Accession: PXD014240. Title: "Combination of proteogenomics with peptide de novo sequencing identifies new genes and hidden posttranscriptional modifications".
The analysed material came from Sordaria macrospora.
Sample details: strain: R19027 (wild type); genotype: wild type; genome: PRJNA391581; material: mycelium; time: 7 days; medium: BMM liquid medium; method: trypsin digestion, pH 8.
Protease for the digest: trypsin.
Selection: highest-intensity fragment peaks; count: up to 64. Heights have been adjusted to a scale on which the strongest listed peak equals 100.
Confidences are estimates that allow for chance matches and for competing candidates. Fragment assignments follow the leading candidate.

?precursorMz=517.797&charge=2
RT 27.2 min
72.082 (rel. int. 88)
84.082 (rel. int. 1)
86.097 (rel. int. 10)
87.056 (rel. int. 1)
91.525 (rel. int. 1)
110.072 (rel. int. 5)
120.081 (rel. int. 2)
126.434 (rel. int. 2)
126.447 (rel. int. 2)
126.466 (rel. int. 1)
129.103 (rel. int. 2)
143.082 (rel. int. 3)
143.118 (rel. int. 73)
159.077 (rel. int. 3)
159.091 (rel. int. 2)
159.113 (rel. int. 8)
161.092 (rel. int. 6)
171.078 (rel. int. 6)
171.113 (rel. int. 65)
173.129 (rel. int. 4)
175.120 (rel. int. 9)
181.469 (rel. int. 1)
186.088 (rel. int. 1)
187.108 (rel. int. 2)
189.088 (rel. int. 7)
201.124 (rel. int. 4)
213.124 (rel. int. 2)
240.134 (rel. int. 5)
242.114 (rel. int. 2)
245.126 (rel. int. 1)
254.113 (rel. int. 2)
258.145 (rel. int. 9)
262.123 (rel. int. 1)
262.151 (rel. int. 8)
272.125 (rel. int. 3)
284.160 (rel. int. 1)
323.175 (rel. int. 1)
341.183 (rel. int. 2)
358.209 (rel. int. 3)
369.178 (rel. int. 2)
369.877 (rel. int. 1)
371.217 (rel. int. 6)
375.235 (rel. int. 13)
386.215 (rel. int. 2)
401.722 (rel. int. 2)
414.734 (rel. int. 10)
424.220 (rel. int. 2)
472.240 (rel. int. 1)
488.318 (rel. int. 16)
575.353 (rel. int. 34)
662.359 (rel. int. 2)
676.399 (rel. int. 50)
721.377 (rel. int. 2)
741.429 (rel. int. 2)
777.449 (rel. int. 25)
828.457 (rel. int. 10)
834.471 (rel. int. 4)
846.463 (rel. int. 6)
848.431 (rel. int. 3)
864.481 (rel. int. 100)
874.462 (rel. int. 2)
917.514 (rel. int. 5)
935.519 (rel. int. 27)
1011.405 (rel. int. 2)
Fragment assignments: 175.120 [y1]; 262.151 [y2]; 375.235 [y3]; 488.318 [y4]; 575.353 [y5]; 676.399 [y6]; 777.449 [y7]; 864.481 [y8]; 935.519 [y9]; 171.113 [b2]; 258.145 [b3]; 245.126 [y2-NH3]; 358.209 [y3-NH3]; 846.463 [y8-H2O]; 917.514 [y9-H2O]; 240.134 [b3-H2O]; 341.183 [b4-H2O]; 143.118 [a2]; 159.077 [internal-AS]; 161.092 [internal-ST-CO]; 171.078 [internal-ST-H2O]; 173.129 [internal-SL-CO]; 189.088 [internal-ST]; 201.124 [internal-SL]; 72.082 [Imm-V]; 86.097 [Imm-L/I]
Ranked matches:
* VASTTSLLSR (confidence 99%)
Theoretical neutral mass: 1033.5768 Da
Share of listed intensity explained: 85%
Bond coverage: 9 of 9
Species: Sordaria macrospora
Observed mass: 1033.579 Da